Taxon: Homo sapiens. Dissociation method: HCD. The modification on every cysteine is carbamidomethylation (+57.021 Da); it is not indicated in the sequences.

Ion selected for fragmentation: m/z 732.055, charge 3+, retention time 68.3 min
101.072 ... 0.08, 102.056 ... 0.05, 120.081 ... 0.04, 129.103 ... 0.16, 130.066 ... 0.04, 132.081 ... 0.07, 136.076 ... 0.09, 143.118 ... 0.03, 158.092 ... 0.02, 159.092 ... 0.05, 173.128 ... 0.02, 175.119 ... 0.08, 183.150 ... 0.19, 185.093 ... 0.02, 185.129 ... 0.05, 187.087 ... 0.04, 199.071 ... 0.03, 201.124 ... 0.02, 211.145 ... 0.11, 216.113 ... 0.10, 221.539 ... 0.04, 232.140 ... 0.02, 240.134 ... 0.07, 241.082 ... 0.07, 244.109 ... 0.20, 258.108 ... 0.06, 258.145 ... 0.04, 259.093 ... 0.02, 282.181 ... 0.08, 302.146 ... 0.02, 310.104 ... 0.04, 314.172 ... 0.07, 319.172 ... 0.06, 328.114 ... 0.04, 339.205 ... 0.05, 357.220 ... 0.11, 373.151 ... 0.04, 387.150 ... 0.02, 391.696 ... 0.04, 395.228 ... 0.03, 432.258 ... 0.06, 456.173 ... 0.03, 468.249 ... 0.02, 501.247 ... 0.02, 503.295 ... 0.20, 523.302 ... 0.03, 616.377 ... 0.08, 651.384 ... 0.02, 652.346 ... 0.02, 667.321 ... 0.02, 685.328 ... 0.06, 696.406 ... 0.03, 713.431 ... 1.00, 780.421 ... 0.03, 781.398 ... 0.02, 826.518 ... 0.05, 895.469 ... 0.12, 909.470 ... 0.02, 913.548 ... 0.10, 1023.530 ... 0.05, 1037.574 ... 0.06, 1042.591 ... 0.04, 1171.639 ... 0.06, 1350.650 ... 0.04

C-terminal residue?
Arginine, written R.

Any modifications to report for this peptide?
No, none.

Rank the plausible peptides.
GWEKPSPIQEESIPIALSGR (prob. 99%)

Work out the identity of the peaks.
- y1+, 175.119
- y2+, 232.140
- y3+, 319.172
- y4+, 432.258
- y5+, 503.295
- y6+, 616.377
- y7+, 713.431
- y7++, 357.220
- y8+, 826.518
- y9+, 913.548
- y10+, 1042.591
- y11+, 1171.639
- b2+, 244.109
- b3+, 373.151
- b4+, 501.247
- b6+, 685.328
- b7++, 391.696
- b8+, 895.469
- b9+, 1023.530
- y1-NH3+, 158.092
- y3-NH3+, 302.146
- y7-NH3+, 696.406
- b6-H2O+, 667.321
- a2+, 216.113
- int. SI-CO, 173.128
- int. PI-CO, 183.150
- int. PS, 185.093
- int. IA, 185.129
- int. SI, 201.124
- int. PI, 211.145
- int. EK-H2O, 240.134
- int. EE-H2O, 241.082
- int. QE, 258.108
- int. EK, 258.145
- int. EE, 259.093
- int. PIA, 282.181
- int. PIQ, 339.205
- int. QEE, 387.150
- int. PSPI, 395.228
- int. PIQE, 468.249
- immonium Q, 101.072
- immonium E, 102.056
- immonium W, 159.092

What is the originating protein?
Probable ATP-dependent RNA helicase DDX6 (DDX6, P26196), residues 115 to 134.

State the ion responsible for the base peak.
The peak at m/z 713.431 is the ion y7+, which here means the last 7 residues (PIALSGR), charge 1+.

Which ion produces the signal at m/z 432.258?
That's y4+ at m/z 432.258, in other words the last 4 residues (LSGR), charge 1+.

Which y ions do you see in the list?
y1, y2, y3, y4, y5, y6, y7, y8, y9, y10 and y11.